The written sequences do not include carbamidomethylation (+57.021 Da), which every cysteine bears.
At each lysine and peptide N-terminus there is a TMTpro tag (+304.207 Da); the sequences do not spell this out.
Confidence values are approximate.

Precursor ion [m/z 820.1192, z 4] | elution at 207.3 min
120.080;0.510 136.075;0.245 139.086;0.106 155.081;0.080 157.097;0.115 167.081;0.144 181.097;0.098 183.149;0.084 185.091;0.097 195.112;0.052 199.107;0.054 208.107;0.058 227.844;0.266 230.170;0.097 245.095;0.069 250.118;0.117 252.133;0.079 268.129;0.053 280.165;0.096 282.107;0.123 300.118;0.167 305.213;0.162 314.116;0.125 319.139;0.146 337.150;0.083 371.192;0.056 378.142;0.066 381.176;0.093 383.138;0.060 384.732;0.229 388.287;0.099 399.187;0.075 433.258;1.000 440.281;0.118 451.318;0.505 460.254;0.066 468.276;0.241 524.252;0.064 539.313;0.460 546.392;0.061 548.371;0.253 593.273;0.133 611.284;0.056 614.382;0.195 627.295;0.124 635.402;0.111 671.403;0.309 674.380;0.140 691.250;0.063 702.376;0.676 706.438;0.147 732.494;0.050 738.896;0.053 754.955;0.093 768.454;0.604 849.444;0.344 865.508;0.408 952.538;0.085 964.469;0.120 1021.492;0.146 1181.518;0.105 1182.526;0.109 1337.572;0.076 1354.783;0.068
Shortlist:
#1 YAYFN[Deamidated]GCS[Phospho]S[Phospho]PTAPLSPM[Oxidation]SPPGYK (confidence 90%)
PTMs: deamidation on N5, phosphorylation on S8, phosphorylation on S9 and oxidation on M17; Chemical formula: C129[13C]14H213N27[15N]4O48P2S2; Error: +0.9 ppm; Backbone bonds with an ion: 13 of 22; Protein: Gap junction alpha-1 protein (GJA1, P17302); Species: Homo sapiens; Precursor neutral mass: 3276.448 Da; Order taken from the database: S8-M17
Annotation:
120.080,imm. F
136.075,imm. Y
155.081,internal-PG
157.097,internal-SP-CO
167.081,internal-SP-H2O
181.097,internal-PT-H2O
185.091,internal-SP
195.112,internal-PP
199.107,internal-PT
245.095,internal-PM[Oxidation]
252.133,internal-PPG
305.213,cleaved tag
384.732,y4(2+)
433.258,y5(2+)
440.281,a1
451.318,y1
468.276,b1
539.313,b2
614.382,y2
671.403,y3
674.380,a3
702.376,b3
768.454,y4
849.444,b4
865.508,y5
952.538,y6
964.469,b5
1021.492,b6
1181.518,b7
1182.526,b7 13C

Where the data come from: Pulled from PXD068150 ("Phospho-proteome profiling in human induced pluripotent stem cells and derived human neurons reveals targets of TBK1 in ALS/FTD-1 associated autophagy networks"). The sample is from Homo sapiens. Sample conditions: method: TMTpro 18-plex, Orbitrap HCD MS2. Digestion protease: trypsin. The experiment used HCD for fragmentation.